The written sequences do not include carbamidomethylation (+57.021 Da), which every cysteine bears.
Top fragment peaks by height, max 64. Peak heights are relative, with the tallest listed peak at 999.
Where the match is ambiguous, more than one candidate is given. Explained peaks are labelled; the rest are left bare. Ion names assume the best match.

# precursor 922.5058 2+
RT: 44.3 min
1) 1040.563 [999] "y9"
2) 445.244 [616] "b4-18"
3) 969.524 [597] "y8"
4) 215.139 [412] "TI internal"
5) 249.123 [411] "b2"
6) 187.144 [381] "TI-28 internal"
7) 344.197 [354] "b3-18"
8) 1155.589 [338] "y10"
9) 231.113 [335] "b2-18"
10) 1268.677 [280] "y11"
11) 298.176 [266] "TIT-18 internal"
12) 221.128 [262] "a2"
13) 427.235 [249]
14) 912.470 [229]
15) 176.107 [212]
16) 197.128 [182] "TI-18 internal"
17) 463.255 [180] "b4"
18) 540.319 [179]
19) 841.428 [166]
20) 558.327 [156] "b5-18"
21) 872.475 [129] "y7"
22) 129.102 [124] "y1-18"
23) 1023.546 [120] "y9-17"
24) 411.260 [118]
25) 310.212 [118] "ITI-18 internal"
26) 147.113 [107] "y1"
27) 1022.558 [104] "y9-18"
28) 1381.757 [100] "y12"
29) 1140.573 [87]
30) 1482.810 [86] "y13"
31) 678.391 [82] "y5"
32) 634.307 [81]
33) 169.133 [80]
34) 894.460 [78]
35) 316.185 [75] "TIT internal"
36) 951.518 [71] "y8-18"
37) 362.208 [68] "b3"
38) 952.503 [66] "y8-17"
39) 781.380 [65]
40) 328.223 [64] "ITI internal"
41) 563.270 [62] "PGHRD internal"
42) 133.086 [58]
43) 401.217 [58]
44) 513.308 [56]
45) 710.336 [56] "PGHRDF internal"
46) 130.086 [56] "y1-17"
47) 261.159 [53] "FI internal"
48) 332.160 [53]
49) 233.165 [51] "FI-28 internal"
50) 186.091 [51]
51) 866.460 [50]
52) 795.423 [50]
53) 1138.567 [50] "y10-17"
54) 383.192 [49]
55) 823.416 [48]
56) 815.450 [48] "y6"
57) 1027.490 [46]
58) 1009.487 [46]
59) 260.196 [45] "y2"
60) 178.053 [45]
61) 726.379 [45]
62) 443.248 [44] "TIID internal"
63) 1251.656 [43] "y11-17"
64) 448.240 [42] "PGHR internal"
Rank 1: FTITIIDAPGHRDFIK, 0.99
Share of listed intensity explained: 78%
Bond coverage: 12 of 15
Observed mass: 1842.997 Da

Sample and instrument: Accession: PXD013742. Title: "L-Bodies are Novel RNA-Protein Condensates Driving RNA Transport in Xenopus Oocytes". The sample comes from Xenopus laevis. Conditions of this sample: material: oocyte lysate, cross-linked, size-exclusion void-volume fractions; time: stage II oocyte. enzyme=trypsin. The experiment used Q Exactive as its mass spectrometer.